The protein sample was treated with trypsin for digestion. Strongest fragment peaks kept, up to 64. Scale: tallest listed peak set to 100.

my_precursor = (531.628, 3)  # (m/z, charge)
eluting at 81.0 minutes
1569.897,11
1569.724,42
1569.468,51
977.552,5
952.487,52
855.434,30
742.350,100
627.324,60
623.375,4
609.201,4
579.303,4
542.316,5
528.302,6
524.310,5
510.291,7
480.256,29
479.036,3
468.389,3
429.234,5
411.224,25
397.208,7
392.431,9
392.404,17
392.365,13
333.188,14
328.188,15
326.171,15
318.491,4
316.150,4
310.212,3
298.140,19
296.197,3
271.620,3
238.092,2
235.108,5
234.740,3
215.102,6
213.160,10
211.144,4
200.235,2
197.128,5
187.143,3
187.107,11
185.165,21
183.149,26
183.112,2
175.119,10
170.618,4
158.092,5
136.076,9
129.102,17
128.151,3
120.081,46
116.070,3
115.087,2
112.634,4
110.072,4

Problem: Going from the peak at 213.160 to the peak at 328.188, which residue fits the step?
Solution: The interval measures 115.028 and matches aspartate (D), residue mass 115.027.

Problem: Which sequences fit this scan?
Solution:
* IVDVTIPLDFFTGR: good

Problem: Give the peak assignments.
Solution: immonium F (120.081); y1-17 (158.092); y1 (175.119); internal-IP-28 (183.149); a2 (185.165); internal-VD-28 (187.107); internal-IP (211.144); b2 (213.160); internal-VD (215.102); internal-DVT-18 (298.140); internal-DVT (316.150); internal-PLD (326.171); b3 (328.188); y3 (333.188); internal-DVTI (429.234); y4 (480.256); b5-18 (510.291); b5 (528.302); b6-18 (623.375); y5 (627.324); y6 (742.350); y7 (855.434); y8 (952.487)

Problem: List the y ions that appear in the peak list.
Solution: y1, y3, y4, y5, y6, y7 and y8.

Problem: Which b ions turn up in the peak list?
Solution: b2, b3 and b5.